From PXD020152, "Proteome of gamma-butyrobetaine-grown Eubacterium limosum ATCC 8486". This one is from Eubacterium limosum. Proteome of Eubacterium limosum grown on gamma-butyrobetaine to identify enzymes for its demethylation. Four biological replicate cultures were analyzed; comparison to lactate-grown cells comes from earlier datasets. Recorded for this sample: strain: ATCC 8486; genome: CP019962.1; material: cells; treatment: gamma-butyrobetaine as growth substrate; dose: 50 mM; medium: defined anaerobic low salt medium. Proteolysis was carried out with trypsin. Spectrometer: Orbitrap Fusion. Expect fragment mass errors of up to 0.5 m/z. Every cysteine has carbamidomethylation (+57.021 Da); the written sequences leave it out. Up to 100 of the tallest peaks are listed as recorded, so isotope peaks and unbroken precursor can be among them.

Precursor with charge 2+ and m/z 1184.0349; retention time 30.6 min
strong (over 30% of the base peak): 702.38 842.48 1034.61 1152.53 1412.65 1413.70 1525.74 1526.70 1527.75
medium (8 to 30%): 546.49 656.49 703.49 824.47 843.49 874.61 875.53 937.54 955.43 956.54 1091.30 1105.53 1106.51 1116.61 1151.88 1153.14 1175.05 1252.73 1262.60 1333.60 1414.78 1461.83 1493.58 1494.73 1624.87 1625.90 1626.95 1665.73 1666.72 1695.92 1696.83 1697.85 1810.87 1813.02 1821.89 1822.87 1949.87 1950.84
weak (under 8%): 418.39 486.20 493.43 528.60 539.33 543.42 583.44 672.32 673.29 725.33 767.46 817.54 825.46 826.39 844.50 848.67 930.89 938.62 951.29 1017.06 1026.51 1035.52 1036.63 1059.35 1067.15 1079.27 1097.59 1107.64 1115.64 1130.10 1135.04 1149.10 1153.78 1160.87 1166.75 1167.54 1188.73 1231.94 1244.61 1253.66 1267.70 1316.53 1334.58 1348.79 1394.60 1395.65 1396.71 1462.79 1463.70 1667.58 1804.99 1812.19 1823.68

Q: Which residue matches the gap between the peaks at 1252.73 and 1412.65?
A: Gap 159.92: cysteine (C) with carbamidomethylation, residue mass 160.03.

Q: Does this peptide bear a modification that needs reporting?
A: Yes. On the peptide: oxidation on M12.

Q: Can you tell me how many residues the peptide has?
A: Residues: 23.

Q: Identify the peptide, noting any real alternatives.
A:
#1 GELGEADAVLCM(ox)ACGDGVQTVAK, probability 0.99

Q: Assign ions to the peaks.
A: y(4) (418.39); b(5) (486.20); b(6)-H2O (539.33); y(5) (546.49); b(7) (672.32); y(7) (702.38); y(7) isotope (703.49); b(8)-H2O (725.33); y(8) (817.54); b(9)-H2O (824.47); b(9)-H2O isotope (825.46); b(9) (842.48); b(9) isotope (843.49); y(16)^2+ (848.67); y(9) (874.61); y(9) isotope (875.53); b(10)-H2O (937.54); b(10)-H2O isotope (938.62); b(10) (955.43); y(10) (1034.61); y(10) isotope (1035.52); y(21)^2+ (1091.30); b(11)-H2O (1097.59); y(11) (1105.53); y(11) isotope (1106.51); b(11) (1115.64); p-H2O^2+ (1175.05); b(12)-H2O (1244.61); y(12) (1252.73); y(12) isotope (1253.66); b(12) (1262.60); b(13) (1333.60); b(13) isotope (1334.58); y(13)-H2O (1394.60); y(13)-NH3 (1395.65); y(13)-NH3 isotope (1396.71); y(13) (1412.65); y(13) isotope (1413.70); b(14) (1493.58); y(14) (1525.74); y(14) isotope (1526.70); y(15) (1624.87); y(15) isotope (1625.90); b(16) (1665.73); b(16) isotope (1666.72); y(16) (1695.92); y(16) isotope (1696.83); y(17) (1810.87); b(18) (1821.89); b(19) (1949.87); b(19) isotope (1950.84)

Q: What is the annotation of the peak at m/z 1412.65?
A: m/z 1412.65 is y(13): the last 13 residues (CMACGDGVQTVAK), charge 1+.